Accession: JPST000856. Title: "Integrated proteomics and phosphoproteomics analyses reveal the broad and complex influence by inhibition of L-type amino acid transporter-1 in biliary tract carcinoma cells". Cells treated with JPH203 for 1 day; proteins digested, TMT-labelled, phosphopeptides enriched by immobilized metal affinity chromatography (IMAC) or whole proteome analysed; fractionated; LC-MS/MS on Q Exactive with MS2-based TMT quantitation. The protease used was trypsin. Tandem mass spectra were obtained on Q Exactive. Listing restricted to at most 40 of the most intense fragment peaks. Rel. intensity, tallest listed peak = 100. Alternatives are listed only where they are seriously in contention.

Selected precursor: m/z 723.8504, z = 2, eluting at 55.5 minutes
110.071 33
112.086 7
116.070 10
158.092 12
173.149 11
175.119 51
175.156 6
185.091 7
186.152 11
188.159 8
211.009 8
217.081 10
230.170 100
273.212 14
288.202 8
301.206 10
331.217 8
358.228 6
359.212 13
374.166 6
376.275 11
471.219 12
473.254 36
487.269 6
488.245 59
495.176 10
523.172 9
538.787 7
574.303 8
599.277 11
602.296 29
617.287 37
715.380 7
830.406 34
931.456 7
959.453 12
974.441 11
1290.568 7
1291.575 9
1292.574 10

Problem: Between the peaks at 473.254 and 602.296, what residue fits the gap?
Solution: With a residue mass of 129.043, glutamate (E) matches the gap of 129.042.

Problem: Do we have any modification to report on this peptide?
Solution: Yes, specifically a TMT 6/10/11-plex tag on the N-terminus.

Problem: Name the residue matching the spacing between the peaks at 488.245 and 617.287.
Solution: The spacing comes out at 129.042. That corresponds to glutamate (E), residue mass 129.043.

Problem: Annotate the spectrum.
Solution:
tag ion 230.170
y4 488.245
y1 175.119
y5 617.287
b3 473.254
b6 830.406
b4 602.296
a1 273.212
y1-NH3 158.092
b7 959.453
y4-NH3 471.219
y8 974.441
y5-H2O 599.277
b1 301.206
int. SE 217.081
a4 574.303
b5 715.380
a7 931.456
imm. R-NH3 112.086
int. PS 185.091
y3-NH3 374.166
b2 358.228

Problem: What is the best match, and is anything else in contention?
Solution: [+229.1629]-AGDEIDEPSER
Match confidence: high, 99%